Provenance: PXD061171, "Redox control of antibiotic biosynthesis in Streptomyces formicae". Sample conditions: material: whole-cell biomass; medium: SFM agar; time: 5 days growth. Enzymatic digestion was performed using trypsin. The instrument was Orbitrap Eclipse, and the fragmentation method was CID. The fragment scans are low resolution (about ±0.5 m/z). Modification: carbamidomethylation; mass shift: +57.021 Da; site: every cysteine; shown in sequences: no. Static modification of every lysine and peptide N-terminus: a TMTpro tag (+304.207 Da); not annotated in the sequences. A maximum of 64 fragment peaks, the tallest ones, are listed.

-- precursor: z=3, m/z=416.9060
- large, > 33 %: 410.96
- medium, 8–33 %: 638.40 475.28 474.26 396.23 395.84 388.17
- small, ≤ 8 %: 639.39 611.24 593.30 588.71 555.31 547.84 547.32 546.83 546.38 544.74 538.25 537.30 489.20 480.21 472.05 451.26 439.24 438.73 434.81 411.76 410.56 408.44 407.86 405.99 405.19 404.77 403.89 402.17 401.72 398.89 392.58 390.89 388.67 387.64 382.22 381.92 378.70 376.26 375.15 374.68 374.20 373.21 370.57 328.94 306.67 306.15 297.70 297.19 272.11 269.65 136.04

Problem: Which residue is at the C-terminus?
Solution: R = arginine.

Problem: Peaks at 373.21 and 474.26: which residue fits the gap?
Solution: Spacing 101.05 -> threonine (T), residue mass 101.05.

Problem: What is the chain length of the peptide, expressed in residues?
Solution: 8 residues long.

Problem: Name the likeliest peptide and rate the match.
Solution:
  AVYHTTPR, 0.99

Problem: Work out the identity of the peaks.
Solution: 306.15 y5^2, 373.21 y3, 376.26 b1, 388.17 b4^2 or y6^2, 410.96 p-H2O^3, 438.73 b5^2, 474.26 y4, 611.24 y5, 638.40 b3, 639.39 b3 iso1

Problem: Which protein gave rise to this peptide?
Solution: Glutamine synthetase family protein (KY5_2596, A0A291Q867), residues 65 to 72.

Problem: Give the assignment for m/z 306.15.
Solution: What appears at m/z 306.15 is y5^2, namely the last 5 residues (HTTPR), charge 2+.

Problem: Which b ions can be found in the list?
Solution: b1, b3 and b5.